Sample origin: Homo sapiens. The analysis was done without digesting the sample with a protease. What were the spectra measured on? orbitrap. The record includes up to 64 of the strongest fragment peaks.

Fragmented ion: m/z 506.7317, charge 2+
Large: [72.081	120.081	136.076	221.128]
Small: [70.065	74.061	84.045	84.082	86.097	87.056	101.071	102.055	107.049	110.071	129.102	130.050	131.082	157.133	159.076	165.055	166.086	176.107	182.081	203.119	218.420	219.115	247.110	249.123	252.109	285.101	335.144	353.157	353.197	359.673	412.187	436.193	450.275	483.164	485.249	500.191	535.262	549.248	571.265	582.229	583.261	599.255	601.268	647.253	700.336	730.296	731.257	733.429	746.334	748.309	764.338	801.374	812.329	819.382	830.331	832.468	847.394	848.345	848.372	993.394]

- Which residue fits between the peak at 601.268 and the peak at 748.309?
  Spacing 147.041 -> methionine (M) with oxidation, residue mass 147.035.

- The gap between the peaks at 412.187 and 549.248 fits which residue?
  The spacing of 137.061 matches histidine (H), whose residue mass is 137.059.

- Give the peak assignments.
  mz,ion
166.086,y(1) +F
412.187,y(3) +M[+15.9949]V
549.248,y(4) +H
764.338,y(6) +TN
249.123,b(2) +TF
601.268,b(5) +TNH
748.309,b(6) +M[+15.9949]
485.249,y(4)-64
700.336,y(6)-64
746.334,y(6)-18
583.261,b(5)-18
730.296,b(6)-18
74.061,a(1)
221.128,a(2)
219.115,internal M[+15.9949]V-28
247.110,internal M[+15.9949]V
252.109,internal NH
285.101,internal HM[+15.9949]
335.144,internal TNH-18
353.157,internal TNH
500.191,internal TNHM[+15.9949]
72.081,Imm-V
87.056,Imm-N
110.071,Imm-H
120.081,Imm-F

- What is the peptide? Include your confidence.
  TFTNHM[+15.9949]VF, 99%

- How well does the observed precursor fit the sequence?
  The m/z should be 506.7315 in theory, so the error is +0.4 ppm.